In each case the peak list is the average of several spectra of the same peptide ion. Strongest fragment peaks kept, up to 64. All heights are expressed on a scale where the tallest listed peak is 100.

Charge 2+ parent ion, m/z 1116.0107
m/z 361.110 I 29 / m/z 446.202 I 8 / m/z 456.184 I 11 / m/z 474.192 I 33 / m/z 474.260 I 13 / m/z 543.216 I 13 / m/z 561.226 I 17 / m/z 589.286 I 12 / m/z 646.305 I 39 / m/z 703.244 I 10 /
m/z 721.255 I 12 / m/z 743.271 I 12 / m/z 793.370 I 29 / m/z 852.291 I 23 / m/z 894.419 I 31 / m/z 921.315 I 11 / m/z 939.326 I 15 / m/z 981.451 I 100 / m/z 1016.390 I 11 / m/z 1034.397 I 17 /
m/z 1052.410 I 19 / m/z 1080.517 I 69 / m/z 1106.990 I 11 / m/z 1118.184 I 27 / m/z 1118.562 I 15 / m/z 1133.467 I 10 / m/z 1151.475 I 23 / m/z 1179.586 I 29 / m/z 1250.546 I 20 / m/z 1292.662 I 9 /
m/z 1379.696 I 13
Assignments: y4 474.260 | y5 +D 589.286 | y6 +G 646.305 | y7 +F 793.370 | y8 +T 894.419 | y9 +S 981.451 | y10 +V 1080.517 | y11 +V 1179.586 | y12 +L 1292.662 | y13 +S 1379.696 | b3 +EC(+57.02)A 361.110 | b4 +I 474.192 | b5 +S 561.226 | b6 +C(+57.02) 721.255 | b7 +M 852.291 | b8 +S 939.326 | b9 +L 1052.410 | b10 +V 1151.475 | b11 +V 1250.546 | b4-H2O 456.184 | b5-H2O 543.216 | b6-H2O 703.244 | b8-H2O 921.315 | b9-H2O 1034.397 | b10-H2O 1133.467 | a4 446.202 | parent-H2O²⁺ 1106.990
Sequence: EC(+57.02)AISC(+57.02)MSLVVSTFGDGLER - confident
Monoisotopic mass: 2230.0068 Da
Share of listed intensity explained: 91%
Backbone bonds with an ion: 14 of 19

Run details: The sample material stems from Zea mays. These are CID spectra.